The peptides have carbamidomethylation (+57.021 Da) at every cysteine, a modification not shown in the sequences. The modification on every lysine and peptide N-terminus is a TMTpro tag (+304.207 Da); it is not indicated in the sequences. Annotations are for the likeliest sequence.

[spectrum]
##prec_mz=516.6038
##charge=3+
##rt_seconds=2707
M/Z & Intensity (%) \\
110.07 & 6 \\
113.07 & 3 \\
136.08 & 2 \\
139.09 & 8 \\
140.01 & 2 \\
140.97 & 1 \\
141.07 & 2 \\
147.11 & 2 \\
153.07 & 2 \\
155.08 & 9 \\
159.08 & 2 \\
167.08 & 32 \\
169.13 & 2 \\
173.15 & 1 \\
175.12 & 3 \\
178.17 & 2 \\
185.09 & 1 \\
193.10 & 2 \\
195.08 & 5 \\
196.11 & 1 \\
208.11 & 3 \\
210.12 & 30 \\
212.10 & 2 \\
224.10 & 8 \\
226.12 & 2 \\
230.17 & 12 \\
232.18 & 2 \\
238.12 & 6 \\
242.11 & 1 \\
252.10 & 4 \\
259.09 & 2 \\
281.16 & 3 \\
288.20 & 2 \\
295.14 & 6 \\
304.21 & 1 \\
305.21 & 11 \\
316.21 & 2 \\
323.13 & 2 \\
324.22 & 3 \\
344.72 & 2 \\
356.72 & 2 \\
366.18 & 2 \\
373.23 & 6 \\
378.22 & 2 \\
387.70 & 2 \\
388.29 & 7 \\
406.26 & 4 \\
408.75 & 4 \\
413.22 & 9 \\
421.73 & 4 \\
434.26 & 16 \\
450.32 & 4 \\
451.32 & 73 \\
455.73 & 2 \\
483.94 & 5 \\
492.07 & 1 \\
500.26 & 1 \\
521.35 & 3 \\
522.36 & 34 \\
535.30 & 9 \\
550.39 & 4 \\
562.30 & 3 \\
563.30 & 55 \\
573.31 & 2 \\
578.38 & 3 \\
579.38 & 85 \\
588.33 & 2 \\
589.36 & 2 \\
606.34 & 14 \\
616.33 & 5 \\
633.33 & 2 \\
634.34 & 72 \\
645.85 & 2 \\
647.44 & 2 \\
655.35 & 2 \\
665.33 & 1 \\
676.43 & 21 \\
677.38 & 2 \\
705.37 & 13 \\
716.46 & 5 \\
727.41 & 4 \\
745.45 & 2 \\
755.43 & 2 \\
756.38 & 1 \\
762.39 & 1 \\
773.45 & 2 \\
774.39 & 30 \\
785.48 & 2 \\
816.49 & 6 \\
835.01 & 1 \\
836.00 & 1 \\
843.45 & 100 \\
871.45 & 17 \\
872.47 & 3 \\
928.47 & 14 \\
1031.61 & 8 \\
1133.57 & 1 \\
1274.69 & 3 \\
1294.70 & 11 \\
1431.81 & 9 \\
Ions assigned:
451.32,y1 +K
522.36,y2 +A
579.38,y3 +G
676.43,y4 +P
434.26,b1 +E
563.30,b2 +E
634.34,b3 +A
705.37,b4 +A
745.45,y5-H3PO4
373.23,y5-H3PO4(2+)
816.49,y6-H3PO4
408.75,y6-H3PO4(2+)
616.33,b3-H2O
774.39,b5-H3PO4
871.45,b6-H3PO4
928.47,b7-H3PO4
406.26,a1
535.30,a2
606.34,a3
677.38,a4
483.94,parent-H3PO4(3+)
155.08,internal PG
226.12,internal PGA
305.21,intact tag
Candidate: EEAAS[Phospho]PGAK (confidence 0.99)
Formula: C51[13C]14H109N12[15N]4O24P; Theoretical neutral mass: 1546.7889 Da; Precursor mass error: +0.4 ppm; Share of listed intensity explained: 57%; Bond coverage: 8 of 8; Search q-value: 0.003; Protein: Transcription factor 20 (Tcf20, A0A8I5YBI4); Location: 612-620; Protein's organism: Rattus norvegicus; Measured neutral mass: 1546.790 Da; Order not fixed by the main ion series: none

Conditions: Species of origin: Rattus norvegicus. Experimental condition: material: hippocampus; time: young adult (8 weeks old at start); extract: phosphopeptide enrichment; tmt mix: ethanol gavage and water gavage rats; fraction: 3. Cleaved with trypsin. Measured on Q Exactive HF.